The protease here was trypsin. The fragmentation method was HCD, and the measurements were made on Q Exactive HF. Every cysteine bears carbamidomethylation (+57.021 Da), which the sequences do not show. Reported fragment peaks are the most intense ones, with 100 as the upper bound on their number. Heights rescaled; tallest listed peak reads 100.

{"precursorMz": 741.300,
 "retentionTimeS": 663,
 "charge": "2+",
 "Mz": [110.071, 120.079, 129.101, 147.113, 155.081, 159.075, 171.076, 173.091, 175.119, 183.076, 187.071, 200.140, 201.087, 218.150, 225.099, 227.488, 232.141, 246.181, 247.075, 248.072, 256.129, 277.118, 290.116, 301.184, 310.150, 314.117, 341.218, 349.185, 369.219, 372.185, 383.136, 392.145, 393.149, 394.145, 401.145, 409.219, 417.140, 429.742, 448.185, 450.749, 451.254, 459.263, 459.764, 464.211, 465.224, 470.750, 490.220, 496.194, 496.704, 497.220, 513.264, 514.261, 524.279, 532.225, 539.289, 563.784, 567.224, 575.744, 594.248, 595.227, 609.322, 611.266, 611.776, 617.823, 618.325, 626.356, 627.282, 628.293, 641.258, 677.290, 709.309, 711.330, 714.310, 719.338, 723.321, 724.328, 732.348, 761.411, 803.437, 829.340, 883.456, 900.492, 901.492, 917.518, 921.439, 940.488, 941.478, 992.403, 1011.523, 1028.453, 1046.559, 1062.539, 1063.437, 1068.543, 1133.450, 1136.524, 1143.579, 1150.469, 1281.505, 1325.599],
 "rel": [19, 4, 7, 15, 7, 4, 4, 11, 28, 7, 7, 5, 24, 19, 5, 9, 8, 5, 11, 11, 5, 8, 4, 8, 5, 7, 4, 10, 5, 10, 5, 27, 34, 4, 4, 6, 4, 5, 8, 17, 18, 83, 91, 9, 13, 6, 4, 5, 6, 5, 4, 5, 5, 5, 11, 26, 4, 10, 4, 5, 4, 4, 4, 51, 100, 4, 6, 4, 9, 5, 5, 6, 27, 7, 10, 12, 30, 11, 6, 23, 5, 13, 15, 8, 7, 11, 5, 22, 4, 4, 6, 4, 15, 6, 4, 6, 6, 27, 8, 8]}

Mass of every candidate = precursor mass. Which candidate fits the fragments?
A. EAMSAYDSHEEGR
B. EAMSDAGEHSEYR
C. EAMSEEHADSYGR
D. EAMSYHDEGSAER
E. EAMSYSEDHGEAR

The answer is A.

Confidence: 0.99
Interpreted peaks: 110.071 [immonium H] | 173.091 [a_2+] | 175.119 [y_1+] | 183.076 [b_2-H2O+] | 201.087 [b_2+] | 232.141 [y_2+] | 290.116 [int AMS] | 314.117 [b_3-H2O+] | 401.145 [b_4-H2O+] | 490.220 [y_4+] | 496.704 [y_8++] | 532.225 [y_9++] | 567.224 [y_10-NH3++] | 575.744 [y_10++] | 627.282 [y_5+] | 641.258 [y_11++] | 714.310 [y_6+] | 829.340 [y_7+] | 992.403 [y_8+] | 1063.437 [y_9+] | 1133.450 [y_10-NH3+] | 1150.469 [y_10+] | 1281.505 [y_11+]